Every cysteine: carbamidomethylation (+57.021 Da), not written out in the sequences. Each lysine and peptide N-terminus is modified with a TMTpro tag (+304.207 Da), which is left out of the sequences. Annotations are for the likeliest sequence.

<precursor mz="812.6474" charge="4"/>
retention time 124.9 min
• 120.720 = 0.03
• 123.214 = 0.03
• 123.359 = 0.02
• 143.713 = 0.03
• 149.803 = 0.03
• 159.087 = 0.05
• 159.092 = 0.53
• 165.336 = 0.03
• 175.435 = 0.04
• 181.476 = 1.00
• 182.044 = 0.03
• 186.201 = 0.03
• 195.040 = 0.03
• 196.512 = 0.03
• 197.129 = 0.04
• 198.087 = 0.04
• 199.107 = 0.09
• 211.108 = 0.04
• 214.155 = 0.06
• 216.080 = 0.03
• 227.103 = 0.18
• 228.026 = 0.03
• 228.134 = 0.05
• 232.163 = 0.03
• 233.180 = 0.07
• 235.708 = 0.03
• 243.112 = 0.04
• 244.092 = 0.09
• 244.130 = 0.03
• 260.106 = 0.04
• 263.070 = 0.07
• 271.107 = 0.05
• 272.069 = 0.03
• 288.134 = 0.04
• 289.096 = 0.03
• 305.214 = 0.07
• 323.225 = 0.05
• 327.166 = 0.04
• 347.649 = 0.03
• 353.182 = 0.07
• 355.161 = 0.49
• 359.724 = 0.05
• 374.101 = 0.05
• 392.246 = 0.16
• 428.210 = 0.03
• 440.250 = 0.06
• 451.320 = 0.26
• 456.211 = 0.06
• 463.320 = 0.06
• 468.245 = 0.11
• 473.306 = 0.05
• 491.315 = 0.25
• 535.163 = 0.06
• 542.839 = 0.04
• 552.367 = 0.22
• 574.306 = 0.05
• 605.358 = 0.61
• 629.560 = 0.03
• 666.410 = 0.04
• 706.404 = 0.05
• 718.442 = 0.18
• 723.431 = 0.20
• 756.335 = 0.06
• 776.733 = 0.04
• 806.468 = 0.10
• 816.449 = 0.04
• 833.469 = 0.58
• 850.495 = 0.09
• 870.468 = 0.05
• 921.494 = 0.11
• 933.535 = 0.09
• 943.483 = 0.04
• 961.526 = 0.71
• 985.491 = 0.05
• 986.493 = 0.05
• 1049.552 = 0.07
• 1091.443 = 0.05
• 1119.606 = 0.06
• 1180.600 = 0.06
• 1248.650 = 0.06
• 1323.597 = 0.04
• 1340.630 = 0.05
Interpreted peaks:
451.320 y1 +K
552.367 y2 +T
666.410 y3 +N
723.431 y4 +G
870.468 y5 +M[+15.9949]
985.491 y6 +D
392.246 b1 +S
491.315 b2 +V
605.358 b3 +N
718.442 b4 +L
833.469 b5 +D
961.526 b6 +Q
1248.650 b8 +WT
706.404 y4-NH3
806.468 y5-CH4SO
921.494 y6-CH4SO
1049.552 y7-CH4SO
1180.600 y8-CH4SO
1340.630 y9-CH4SO
473.306 b2-H2O
816.449 b5-NH3
463.320 a2
933.535 a6
199.107 int. TP
227.103 int. PE
228.134 int. NL
244.092 int. DQ
260.106 int. MQ
263.070 int. DM[+15.9949]
288.134 int. WT
289.096 int. QC
355.161 int. PEQ
456.211 int. TPEQ
468.245 int. PEQI
535.163 int. CMQD
756.335 int. PEQIQC
159.092 W immonium
305.214 intact tag
986.493 y6+i
Putative peptide: SVNLDQWTPEQIQCMQDM[+15.9949]GNTK
Conf.: 0.99
Runners-up: none
Mods: oxidation on M18
Elemental formula: C124[13C]14H221N33[15N]4O46S3
Precursor error: +0.0 ppm
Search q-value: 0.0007
From protein: Stromal membrane-associated protein 1 (Smap1, Q91VZ6)
Residues: 72-93
Species: Mus musculus
Observed mass: 3246.560 Da
Order not shown by the fragments: W7-T8, P9-Q16

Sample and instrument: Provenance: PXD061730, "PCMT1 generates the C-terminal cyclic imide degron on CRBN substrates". Species in the dataset: Homo sapiens and Mus musculus. Sample details: run type: fraction series; material: hippocampus; tmt channels: wild type and Crbn knockout mice (4 each); fraction: 7. Digestion protease: trypsin. Spectra from Orbitrap Eclipse, fragmentation method HCD.